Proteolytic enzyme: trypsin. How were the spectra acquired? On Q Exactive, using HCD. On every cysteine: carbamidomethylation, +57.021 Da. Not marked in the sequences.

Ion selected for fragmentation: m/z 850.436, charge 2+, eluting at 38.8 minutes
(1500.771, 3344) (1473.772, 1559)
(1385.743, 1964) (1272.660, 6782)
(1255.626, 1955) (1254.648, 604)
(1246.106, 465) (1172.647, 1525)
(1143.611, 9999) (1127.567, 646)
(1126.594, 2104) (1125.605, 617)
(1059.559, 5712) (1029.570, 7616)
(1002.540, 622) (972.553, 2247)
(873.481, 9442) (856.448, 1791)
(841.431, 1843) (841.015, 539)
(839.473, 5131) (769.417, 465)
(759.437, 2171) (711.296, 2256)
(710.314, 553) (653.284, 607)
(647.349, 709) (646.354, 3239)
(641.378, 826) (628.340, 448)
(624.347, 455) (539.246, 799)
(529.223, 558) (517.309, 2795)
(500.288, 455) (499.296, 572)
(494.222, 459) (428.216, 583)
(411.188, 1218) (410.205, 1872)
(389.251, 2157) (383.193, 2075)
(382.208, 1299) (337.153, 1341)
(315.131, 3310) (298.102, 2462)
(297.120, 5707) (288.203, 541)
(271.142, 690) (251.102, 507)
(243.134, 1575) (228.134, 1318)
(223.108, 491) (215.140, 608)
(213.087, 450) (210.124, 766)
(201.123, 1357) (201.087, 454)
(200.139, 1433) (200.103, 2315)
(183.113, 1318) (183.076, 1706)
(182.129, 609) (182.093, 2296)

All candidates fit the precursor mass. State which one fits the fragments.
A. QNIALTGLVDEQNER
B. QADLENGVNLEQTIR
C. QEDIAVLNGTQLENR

QADLENGVNLEQTIR (B). Matches (b and y ions) = 0 for A, 15 for B and 2 for C.

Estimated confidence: 99%
Fragment matches: {"y2 +IR": 288.20, "y3 +T": 389.25, "y4 +Q": 517.31, "y5 +E": 646.35, "y6 +L": 759.44, "y7 +N": 873.48, "y8 +V": 972.55, "y9 +G": 1029.57, "y10 +N": 1143.61, "y11 +E": 1272.66, "y12 +L": 1385.74, "y13 +D": 1500.77, "b2 +QA": 200.10, "b3 +D": 315.13, "b4 +L": 428.22, "y4-H2O": 499.30, "y4-NH3": 500.29, "y5-H2O": 628.34, "y7-NH3": 856.45, "y10-H2O": 1125.61, "y10-NH3": 1126.59, "y11-H2O": 1254.65, "y11-NH3": 1255.63, "b2-H2O": 182.09, "b2-NH3": 183.08, "b3-H2O": 297.12, "b3-NH3": 298.10, "b4-H2O": 410.21, "b4-NH3": 411.19, "b5-H2O": 539.25, "b6-H2O": 653.28, "b7-H2O": 710.31, "b7-NH3": 711.30, "precursor-H2O++": 841.43, "internal NL-CO": 200.14, "internal TI": 215.14, "internal NL": 228.13, "internal LE": 243.13, "internal NGV": 271.14}